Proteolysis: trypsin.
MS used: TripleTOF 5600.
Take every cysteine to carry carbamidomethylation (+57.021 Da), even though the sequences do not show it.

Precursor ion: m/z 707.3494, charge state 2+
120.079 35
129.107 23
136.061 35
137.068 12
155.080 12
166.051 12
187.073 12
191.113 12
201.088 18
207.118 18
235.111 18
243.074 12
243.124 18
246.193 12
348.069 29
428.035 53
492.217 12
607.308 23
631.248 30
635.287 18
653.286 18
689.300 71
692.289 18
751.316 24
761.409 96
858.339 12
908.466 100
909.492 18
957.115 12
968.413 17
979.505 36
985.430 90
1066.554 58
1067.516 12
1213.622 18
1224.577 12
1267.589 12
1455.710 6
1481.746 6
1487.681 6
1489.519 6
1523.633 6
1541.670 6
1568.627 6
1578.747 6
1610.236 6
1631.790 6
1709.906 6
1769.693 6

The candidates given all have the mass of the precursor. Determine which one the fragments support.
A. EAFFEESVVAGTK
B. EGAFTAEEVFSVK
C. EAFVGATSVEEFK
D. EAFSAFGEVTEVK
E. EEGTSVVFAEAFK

The answer is EAFSAFGEVTEVK, option D.

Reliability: 0.99
Identified fragments:
120.079,Imm-F
201.088,b2
607.308,y11(2+)
635.287,b6-H2O
653.286,b6
761.409,y7
908.466,y8
979.505,y9
1066.554,y10
1213.622,y11
1267.589,b12